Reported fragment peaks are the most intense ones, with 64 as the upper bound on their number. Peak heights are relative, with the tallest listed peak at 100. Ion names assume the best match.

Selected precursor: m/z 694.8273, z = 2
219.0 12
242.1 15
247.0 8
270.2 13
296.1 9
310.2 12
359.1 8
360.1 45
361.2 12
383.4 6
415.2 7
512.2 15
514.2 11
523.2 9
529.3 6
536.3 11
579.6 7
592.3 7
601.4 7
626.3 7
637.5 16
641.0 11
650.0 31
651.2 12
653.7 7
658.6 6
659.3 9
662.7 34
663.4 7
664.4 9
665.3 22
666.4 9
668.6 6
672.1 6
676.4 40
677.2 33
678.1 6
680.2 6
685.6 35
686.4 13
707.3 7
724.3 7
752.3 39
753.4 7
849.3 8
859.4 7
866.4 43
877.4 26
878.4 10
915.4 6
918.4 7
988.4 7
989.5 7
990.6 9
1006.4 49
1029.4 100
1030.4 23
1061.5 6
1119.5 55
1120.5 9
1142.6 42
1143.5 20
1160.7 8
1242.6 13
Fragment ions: 310.2 -> y(2) +YK | 665.3 -> y(5) +PEE | 752.3 -> y(6) +S | 866.4 -> y(7) +N | 1029.4 -> y(8) +Y | 1142.6 -> y(9) +I | 247.0 -> b(2) +M[Oxidation]V | 360.1 -> b(3) +I | 523.2 -> b(4) +Y | 724.3 -> b(6) +NS | 1242.6 -> b(10) | 849.3 -> y(7)-17 | 707.3 -> b(6)-17 | 1061.5 -> b(9)-18 | 219.0 -> a(2) | 685.6 -> precursor-18^2 | 361.2 -> b(3)+i | 666.4 -> y(5)+i | 753.4 -> y(6)+i | 1030.4 -> y(8)+i | 1143.5 -> y(9)+i
Peptide call: M[Oxidation]VIYNSPEEYK
Probability correct: 99%
Modified residues: oxidation on M1
Monoisotopic mass: 1387.6330 Da
Backbone bonds with an ion: 7 of 10
Order not shown by the fragments: M1-V2, P7-E9

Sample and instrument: Cells sonicated; optional small-protein enrichment on 8.5 nm pore styrene-divinylbenzene resin; TCEP/iodoacetamide; digestion with trypsin, Lys-C or Arg-C (RapiGest in main experiment); C18 tips; nanoLC C18 20 cm; top20 CID on Orbitrap Elite or top10 HCD on Q Exactive. Sample conditions: organism: Bacillus subtilis; strain: 168 trp+; material: cells; extract: Arg-C digest; method: LTQ Orbitrap Elite, CID. Digestion was done with trypsin. Fragmentation method: CID. Expect fragment mass errors of up to 0.5 m/z.